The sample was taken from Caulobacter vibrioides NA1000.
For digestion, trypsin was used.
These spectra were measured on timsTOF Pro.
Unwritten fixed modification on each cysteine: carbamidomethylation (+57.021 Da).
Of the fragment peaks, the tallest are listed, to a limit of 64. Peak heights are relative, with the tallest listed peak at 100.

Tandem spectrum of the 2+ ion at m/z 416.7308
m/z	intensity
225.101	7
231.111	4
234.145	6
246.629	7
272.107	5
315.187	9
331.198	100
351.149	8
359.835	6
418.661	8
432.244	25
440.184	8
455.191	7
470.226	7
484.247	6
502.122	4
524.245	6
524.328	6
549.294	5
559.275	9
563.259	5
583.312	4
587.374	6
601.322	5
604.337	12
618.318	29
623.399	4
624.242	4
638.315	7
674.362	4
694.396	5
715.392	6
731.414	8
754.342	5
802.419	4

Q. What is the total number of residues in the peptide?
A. Peptide length = 7 residues.

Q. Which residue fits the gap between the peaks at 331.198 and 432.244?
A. Spacing 101.046 -> threonine (T), residue mass 101.048.

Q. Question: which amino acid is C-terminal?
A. Lysine, i.e. K.

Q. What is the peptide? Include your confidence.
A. TLWTPSK [very high, 99%]

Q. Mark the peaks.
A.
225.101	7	unknown
231.111	4	unknown
234.145	6	y(2)
246.629	7	unknown
272.107	5	unknown
315.187	9	unknown
331.198	100	y(3)
351.149	8	unknown
359.835	6	unknown
418.661	8	unknown
432.244	25	y(4)
440.184	8	unknown
455.191	7	unknown
470.226	7	unknown
484.247	6	b(4)-H2O
502.122	4	unknown
524.245	6	unknown
524.328	6	unknown
549.294	5	unknown
559.275	9	unknown
563.259	5	unknown
583.312	4	unknown
587.374	6	unknown
601.322	5	unknown
604.337	12	unknown
618.318	29	y(5)
623.399	4	unknown
624.242	4	unknown
638.315	7	unknown
674.362	4	unknown
694.396	5	unknown
715.392	6	unknown
731.414	8	y(6)
754.342	5	unknown
802.419	4	unknown

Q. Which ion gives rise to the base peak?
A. The signal at m/z 331.198 corresponds to y(3), namely the last 3 residues (PSK), charge 1+.